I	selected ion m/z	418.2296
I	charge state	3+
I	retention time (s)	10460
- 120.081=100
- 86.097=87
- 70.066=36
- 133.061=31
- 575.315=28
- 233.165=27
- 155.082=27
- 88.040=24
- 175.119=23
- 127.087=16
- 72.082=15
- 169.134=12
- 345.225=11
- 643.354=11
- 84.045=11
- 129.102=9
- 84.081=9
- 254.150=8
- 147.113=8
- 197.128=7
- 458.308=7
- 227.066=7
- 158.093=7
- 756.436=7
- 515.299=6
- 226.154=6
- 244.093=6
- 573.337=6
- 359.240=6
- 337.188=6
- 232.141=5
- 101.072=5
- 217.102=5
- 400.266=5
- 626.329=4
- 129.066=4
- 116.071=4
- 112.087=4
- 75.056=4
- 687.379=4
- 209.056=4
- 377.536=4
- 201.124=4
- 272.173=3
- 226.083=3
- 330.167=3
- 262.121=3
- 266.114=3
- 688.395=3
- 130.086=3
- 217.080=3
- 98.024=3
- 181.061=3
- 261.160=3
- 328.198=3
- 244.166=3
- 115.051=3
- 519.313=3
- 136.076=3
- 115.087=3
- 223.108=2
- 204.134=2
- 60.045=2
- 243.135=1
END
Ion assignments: 147.11 (y1); 244.17 (y2); 400.27 (y3); 515.30 (y4); 643.35 (y5); 756.44 (y6); 244.09 (b2); 129.10 (y1-H2O); 130.09 (y1-NH3); 226.15 (y2-H2O); 626.33 (y5-NH3); 226.08 (b2-H2O); 227.07 (b2-NH3); 88.04 (a1); 254.15 (int GPV); 70.07 (imm(P)); 72.08 (imm(V)); 84.05 (imm(Q-NH3)); 84.08 (imm(K-NH3)); 86.10 (imm(L/I)); 101.07 (imm(Q)); 112.09 (imm(R-NH3))
Interpretation: DQGPVIQDRPK (99%)
PTMs: none | Theoretical neutral mass: 1251.6571 Da | Precursor error: +7.8 ppm | Explained intensity: 41% | Species: Felis catus | Observed mass: 1251.667 Da | Order not fixed by the main ion series: D1-Q2, G3-V5

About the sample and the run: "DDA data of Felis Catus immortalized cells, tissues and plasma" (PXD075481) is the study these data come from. The sample derives from Felis catus. Resource study building a PeptideAtlas of the domestic cat proteome from immortalized feline cell lines, several tissues and serum using DDA proteomics. Tissues come from a single healthy cat, acquired as technical replicate runs; the aim is identification coverage, not comparison between groups. Tissue homogenized in 8 M urea, reduced (TCEP), alkylated (iodoacetamide), trypsin digested, C18 cleaned; nanoLC DDA on Q Exactive HF, mostly 4 h gradients, three replicate runs per tissue. Sample details: material: brain tissue; health: healthy. The digest was prepared with trypsin. These are HCD spectra acquired on Q Exactive HF.